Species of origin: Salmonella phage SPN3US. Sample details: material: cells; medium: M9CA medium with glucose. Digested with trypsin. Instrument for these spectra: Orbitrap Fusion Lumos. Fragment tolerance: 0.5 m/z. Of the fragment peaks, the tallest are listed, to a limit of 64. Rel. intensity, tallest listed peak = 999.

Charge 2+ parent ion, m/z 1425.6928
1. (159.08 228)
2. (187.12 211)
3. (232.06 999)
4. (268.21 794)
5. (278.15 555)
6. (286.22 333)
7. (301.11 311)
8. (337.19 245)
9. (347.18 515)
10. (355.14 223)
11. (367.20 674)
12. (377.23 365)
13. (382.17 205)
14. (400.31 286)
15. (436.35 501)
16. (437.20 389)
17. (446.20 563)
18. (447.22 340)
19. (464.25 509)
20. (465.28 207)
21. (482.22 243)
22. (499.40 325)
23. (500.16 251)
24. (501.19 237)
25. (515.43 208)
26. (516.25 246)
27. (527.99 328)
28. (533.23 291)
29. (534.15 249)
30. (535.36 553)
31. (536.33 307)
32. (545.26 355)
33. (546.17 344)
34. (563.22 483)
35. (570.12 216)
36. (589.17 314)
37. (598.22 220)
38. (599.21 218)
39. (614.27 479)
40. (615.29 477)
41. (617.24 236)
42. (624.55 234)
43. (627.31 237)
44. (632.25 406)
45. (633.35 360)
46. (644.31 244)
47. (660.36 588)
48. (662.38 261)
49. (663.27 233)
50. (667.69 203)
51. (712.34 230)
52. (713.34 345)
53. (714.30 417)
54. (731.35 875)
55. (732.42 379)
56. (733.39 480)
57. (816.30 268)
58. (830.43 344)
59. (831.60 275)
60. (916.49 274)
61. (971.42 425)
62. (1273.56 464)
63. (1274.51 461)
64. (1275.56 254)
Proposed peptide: VVSVNYSVPSWETEPFGGVGVANQDGR
Certainty: very likely, 90%
Mods: none
Chemical formula: C126H188N34O42
Calculated mass: 2849.3620 Da
Mass error: +3.2 ppm
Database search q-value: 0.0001
Protein match: Putative virion structural protein 26 (SPN3US_0259, G5DF02)
Organism: Salmonella phage
Neutral mass: 2849.371 Da
Residues whose order the peaks leave open: V1-S3, V4-N5, S7-E14, P15-V19, G20-V21, N23-Q24, G26-R27
Matched peaks: 232.06 y2, 347.18 y3, 589.17 y5, 660.36 y6, 816.30 y8, 1273.56 y13, 286.22 b3, 499.40 b5, 662.38 b6, 268.21 b3-H2O, 367.20 b4-H2O, 482.22 b5-NH3, 644.31 b6-H2O, 731.35 b7-H2O, 830.43 b8-H2O, 159.08 Imm-W, 732.42 b7-H2O isotope, 1274.51 y13 isotope